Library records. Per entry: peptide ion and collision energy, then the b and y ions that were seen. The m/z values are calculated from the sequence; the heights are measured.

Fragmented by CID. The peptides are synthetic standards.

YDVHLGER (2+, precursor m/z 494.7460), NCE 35
175.119/7 [y1], 237.637/11 [y4^2], 279.098/19 [b2], 304.162/2 [y2], 306.167/33 [y5^2]
355.701/100 [y6^2], 361.183/45 [y3], 378.166/4 [b3], 413.214/15 [y7^2], 474.267/55 [y4]
515.225/14 [b4], 611.326/46 [y5], 628.309/21 [b5], 710.394/17 [y6], 814.373/7 [b7]
825.421/3 [y7]

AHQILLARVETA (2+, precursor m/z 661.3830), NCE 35
209.103/22 [b2], 320.145/10 [y3], 323.680/5 [y6^2], 337.162/27 [b3], 338.711/5 [b6^2]
374.229/2 [b7^2], 419.214/5 [y4], 436.764/5 [y8^2], 450.246/18 [b4], 452.280/22 [b8^2]
501.814/20 [b9^2], 557.335/8 [y10^2], 563.330/38 [b5], 566.335/90 [b10^2], 575.315/62 [y5]
616.859/100 [b11^2], 625.864/83 [y11^2], 646.352/95 [y6], 676.414/32 [b6], 747.451/27 [b7]
759.436/30 [y7], 872.520/43 [y8], 903.552/18 [b8], 985.604/45 [y9], 1002.621/15 [b9]
1113.663/58 [y10], 1131.663/27 [b10]

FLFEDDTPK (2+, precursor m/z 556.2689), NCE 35
244.166/3 [y2], 261.160/30 [b2], 345.213/3 [y3], 408.228/5 [b3], 426.193/9 [y7^2]
460.240/5 [y4], 482.735/2 [y8^2], 537.271/5 [b4], 575.267/6 [y5], 652.298/2 [b5]
704.310/17 [y6], 767.325/3 [b6], 851.378/100 [y7], 868.372/2 [b7], 964.462/3 [y8]
965.425/2 [b8]

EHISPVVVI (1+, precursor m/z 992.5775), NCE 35
380.193/4 [b3], 467.225/6 [b4], 526.360/16 [y5], 613.392/11 [y6], 663.346/11 [b6]
726.476/3 [y7], 762.414/53 [b7], 861.483/100 [b8], 863.535/2 [y8]

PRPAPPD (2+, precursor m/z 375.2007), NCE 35
211.629/3 [b4^2], 231.098/45 [y2], 254.161/41 [b2], 260.156/79 [b5^2], 308.682/81 [b6^2]
326.674/3 [y6^2], 328.150/100 [y3], 351.214/8 [b3], 399.187/1 [y4], 422.251/91 [b4]
496.240/33 [y5], 519.304/50 [b5], 652.341/3 [y6]

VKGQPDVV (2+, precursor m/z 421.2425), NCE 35
217.155/9 [y2], 228.171/17 [b2], 313.169/5 [b6^2], 332.182/2 [y3], 362.703/78 [b7^2]
371.708/10 [y7^2], 413.251/87 [b4], 429.234/75 [y4], 510.303/4 [b5], 614.314/23 [y6]
625.330/20 [b6], 724.399/100 [b7], 742.409/4 [y7]

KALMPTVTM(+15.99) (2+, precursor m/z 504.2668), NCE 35
166.053/10 [y1], 200.139/2 [b2], 267.101/28 [y2], 313.223/8 [b3], 366.169/3 [y3]
421.744/2 [b8^2], 444.264/95 [b4], 467.217/5 [y4], 541.317/3 [b5], 564.270/100 [y5]
642.364/4 [b6], 695.310/12 [y6], 741.433/36 [b7], 808.394/1 [y7], 842.480/21 [b8]

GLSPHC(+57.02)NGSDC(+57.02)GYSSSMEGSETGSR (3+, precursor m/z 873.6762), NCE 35
258.145/3 [b3], 319.172/8 [y3], 355.198/3 [b4], 383.669/4 [b7^2], 411.683/3 [y8^2]
420.220/23 [y4], 477.203/1 [y9^2], 492.257/4 [b5], 513.209/3 [b10^2], 520.719/3 [y10^2]
549.263/18 [y5], 564.235/3 [y11^2], 593.224/3 [b11^2], 607.751/5 [y12^2], 621.735/7 [b12^2]
636.295/23 [y6], 652.287/8 [b6], 689.283/26 [y13^2], 693.316/100 [y7], 703.267/36 [b13^2]
717.794/7 [y14^2], 746.783/38 [b14^2], 766.330/8 [b7], 790.299/23 [b15^2], 797.809/22 [y15^2]
822.359/86 [y8], 823.352/34 [b8], 833.815/22 [b16^2], 855.323/49 [y16^2], 898.839/3 [y17^2]
899.335/22 [b17^2], 910.384/7 [b9], 927.349/5 [y18^2], 953.399/55 [y9], 963.856/76 [b18^2]
984.371/11 [y19^2], 992.367/23 [b19^2], 1025.411/18 [b10], 1035.883/20 [b20^2], 1040.431/50 [y10]
1064.386/4 [y20^2], 1100.404/35 [b21^2], 1127.463/42 [y11], 1132.916/8 [y21^2], 1150.928/9 [b22^2]
1179.439/23 [b23^2], 1181.442/16 [y22^2], 1185.441/7 [b11], 1214.495/55 [y12], 1222.955/5 [b24^2]
1224.958/12 [y23^2], 1242.463/7 [b12], 1377.559/5 [y13], 1405.526/12 [b13], 1434.580/4 [y14]
1492.558/3 [b14], 1579.590/3 [b15]

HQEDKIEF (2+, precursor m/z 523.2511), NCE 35
166.086/7 [y1], 266.125/18 [b2], 295.129/10 [y2], 376.190/81 [b6^2], 395.167/7 [b3]
408.213/8 [y3], 440.712/100 [b7^2], 454.722/6 [y7^2], 510.194/15 [b4], 536.308/5 [y4]
638.289/22 [b5], 651.335/8 [y5], 751.373/19 [b6], 780.377/31 [y6], 880.416/8 [b7]
908.436/18 [y7]

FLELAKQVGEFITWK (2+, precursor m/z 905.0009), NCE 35
333.192/16 [y2], 390.202/21 [b3], 415.742/5 [b7^2], 434.240/18 [y3], 440.732/3 [y7^2]
465.276/3 [b8^2], 493.787/3 [b9^2], 503.286/11 [b4], 547.324/16 [y4], 554.295/5 [y9^2]
558.308/5 [b10^2], 574.324/24 [b5], 618.343/11 [y10^2], 631.843/5 [b11^2], 653.861/18 [y11^2]
688.385/11 [b12^2], 694.392/26 [y5], 702.419/21 [b6], 710.403/26 [y12^2], 738.909/11 [b13^2]
774.925/32 [y13^2], 823.435/26 [y6], 830.477/97 [b7], 831.948/34 [b14^2], 880.456/100 [y7]
929.545/29 [b8], 979.525/50 [y8], 986.567/11 [b9], 1107.583/53 [y9], 1115.609/32 [b10]
1235.678/55 [y10], 1262.678/8 [b11], 1306.715/16 [y11], 1375.762/18 [b12], 1419.799/5 [y12]
1476.810/13 [b13], 1548.842/5 [y13], 1661.926/5 [y14], 1662.889/8 [b14]